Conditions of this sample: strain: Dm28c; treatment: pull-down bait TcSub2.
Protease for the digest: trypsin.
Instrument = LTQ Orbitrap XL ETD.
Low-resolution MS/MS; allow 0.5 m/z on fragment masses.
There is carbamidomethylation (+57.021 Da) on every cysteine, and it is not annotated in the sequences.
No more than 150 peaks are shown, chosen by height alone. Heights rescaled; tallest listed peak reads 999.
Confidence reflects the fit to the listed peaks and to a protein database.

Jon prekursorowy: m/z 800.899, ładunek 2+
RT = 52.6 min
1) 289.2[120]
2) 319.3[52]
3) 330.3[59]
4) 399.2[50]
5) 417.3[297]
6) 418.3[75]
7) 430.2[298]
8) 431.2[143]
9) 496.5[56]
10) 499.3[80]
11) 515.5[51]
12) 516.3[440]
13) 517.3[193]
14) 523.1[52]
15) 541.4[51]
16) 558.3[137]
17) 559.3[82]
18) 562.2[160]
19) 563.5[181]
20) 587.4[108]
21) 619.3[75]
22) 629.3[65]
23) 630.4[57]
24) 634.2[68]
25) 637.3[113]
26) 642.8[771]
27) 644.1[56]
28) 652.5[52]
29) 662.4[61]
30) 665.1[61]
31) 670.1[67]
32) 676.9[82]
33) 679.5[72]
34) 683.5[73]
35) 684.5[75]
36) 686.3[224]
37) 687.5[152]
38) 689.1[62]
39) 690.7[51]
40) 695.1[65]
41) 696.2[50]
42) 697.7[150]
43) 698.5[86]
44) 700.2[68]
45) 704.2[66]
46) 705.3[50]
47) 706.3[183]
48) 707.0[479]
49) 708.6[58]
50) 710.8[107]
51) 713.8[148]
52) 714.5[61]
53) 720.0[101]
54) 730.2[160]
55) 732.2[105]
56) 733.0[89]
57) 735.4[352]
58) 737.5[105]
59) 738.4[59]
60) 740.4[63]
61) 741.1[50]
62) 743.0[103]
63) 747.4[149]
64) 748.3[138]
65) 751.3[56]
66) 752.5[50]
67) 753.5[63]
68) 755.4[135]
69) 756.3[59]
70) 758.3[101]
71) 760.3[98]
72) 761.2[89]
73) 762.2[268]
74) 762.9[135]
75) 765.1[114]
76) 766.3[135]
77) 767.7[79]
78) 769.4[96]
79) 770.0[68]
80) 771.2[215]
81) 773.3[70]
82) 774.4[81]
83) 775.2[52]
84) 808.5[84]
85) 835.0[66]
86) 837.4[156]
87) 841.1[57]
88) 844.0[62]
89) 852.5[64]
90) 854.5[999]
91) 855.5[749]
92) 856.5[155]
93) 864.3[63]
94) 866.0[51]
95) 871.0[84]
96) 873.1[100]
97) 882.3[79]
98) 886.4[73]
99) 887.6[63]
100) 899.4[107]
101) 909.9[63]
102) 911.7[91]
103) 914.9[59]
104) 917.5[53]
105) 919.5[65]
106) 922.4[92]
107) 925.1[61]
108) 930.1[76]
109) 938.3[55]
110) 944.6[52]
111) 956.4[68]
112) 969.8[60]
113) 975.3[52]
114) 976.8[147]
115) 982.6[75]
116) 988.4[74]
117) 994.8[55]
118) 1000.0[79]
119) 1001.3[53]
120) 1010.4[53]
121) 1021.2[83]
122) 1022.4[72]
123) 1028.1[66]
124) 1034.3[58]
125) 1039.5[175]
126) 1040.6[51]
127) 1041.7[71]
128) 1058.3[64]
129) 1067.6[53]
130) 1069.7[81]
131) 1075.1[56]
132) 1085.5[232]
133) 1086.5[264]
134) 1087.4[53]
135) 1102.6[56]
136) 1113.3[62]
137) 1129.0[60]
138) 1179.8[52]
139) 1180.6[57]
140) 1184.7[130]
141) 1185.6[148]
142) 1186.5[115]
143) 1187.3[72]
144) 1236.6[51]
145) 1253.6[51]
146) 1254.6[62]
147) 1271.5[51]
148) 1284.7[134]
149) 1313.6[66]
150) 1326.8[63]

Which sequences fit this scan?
{"(ac)-M(ox)QPFGQPQIVQNR": "99%"}

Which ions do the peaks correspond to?
289.2: y2, 399.2: y3-H2O, 417.3: y3, 418.3: y3 isotope, 499.3: y4-NH3, 516.3: y4, 517.3: y4 isotope, 562.2: b4, 619.3: b5, 629.3: y5, 642.8: y11++, 740.4: y6-NH3, 747.4: b6, 837.4: y7-NH3, 854.5: y7, 982.6: y8, 1039.5: y9, 1040.6: y9 isotope, 1067.6: b9-H2O, 1085.5: b9, 1184.7: b10